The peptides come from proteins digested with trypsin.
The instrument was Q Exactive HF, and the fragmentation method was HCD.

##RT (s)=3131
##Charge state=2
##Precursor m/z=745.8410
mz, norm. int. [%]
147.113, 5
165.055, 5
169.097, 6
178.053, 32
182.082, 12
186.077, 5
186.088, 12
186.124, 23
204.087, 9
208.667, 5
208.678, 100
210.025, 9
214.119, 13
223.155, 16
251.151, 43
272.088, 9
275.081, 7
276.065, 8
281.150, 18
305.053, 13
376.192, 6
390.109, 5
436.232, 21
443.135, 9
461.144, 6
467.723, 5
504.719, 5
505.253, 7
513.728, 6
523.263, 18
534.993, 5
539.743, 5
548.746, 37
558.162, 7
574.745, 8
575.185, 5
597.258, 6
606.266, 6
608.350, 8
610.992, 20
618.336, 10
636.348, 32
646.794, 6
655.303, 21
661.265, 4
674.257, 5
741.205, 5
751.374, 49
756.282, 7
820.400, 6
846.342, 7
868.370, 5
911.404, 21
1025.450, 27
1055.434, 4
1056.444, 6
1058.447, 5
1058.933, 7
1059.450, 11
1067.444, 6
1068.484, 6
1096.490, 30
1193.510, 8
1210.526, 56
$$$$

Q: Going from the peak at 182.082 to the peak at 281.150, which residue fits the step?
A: Subtraction gives 99.068, which matches the residue mass of valine (V) (99.068).

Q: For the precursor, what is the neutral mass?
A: A neutral mass of 1489.667 Da follows from (m/z − 1.00728) × 2.

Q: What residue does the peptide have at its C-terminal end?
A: Y, tyrosine.

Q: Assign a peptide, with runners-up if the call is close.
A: HLGQSLDC(+57.02)NANVY (confidence 99%)

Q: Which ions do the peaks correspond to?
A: 182.082: y1, 281.150: y2, 251.151: b2, 436.232: b4, 523.263: b5, 636.348: b6, 751.374: b7, 376.192: b7++, 911.404: b8, 1025.450: b9, 1096.490: b10, 548.746: b10++, 1210.526: b11, 655.303: b12++, 505.253: b5-H2O, 618.336: b6-H2O, 504.719: b9-NH3++, 539.743: b10-H2O++, 1193.510: b11-NH3, 597.258: b11-NH3++, 646.794: b12-NH3++, 223.155: a2, 608.350: a6, 1068.484: a10, 186.088: int GQ, 186.124: int NV-CO, 214.119: int NV, 275.081: int C(+57.02)N, 276.065: int DC(+57.02), 390.109: int DC(+57.02)N, 461.144: int DC(+57.02)NA

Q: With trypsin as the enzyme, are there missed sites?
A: None.